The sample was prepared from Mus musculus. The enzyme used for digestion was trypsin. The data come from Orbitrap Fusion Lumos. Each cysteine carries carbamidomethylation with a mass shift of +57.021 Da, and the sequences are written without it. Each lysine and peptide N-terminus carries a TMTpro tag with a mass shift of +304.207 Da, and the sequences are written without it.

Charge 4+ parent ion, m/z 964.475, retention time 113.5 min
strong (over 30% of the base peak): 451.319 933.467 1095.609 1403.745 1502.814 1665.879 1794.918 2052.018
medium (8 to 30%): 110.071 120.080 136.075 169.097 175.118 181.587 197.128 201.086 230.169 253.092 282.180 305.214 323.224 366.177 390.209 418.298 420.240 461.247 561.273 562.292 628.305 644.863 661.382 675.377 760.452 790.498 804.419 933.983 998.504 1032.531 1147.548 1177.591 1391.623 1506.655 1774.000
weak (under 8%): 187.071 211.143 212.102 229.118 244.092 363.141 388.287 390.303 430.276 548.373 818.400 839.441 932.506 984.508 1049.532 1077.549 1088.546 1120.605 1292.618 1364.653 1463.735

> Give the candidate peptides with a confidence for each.
DYRPIPELDVYEAEGLALDDEDVEELTASQR
How sure: 99%

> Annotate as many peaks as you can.
imm. Y = 136.075 | y_1 = 175.118 | internal EG = 187.071 | internal EA = 201.086 | internal PI = 211.143 | internal LD = 229.118 | intact tag = 305.214 | y_3 = 390.209 | b_1 = 420.240 | y_4 = 461.247 | y_5 = 562.292 | b_8²⁺ = 644.863 | y_6 = 675.377 | y_7 = 804.419 | b_5-NH3 = 932.506 | y_8 = 933.467 | y_9 = 1032.531 | y_10 = 1147.548 | y_12 = 1391.623 | b_9 = 1403.745 | b_10 = 1502.814 | y_13 = 1506.655 | b_11 = 1665.879 | b_12 = 1794.918 | b_15 = 2052.018

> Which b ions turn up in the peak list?
b1, b8, b9, b10, b11, b12 and b15.

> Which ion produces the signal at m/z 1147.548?
The ion observed at m/z 1147.548 is y_10. It represents the last 10 residues (DVEELTASQR), charge 1+.

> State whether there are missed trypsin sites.
No missed cleavages.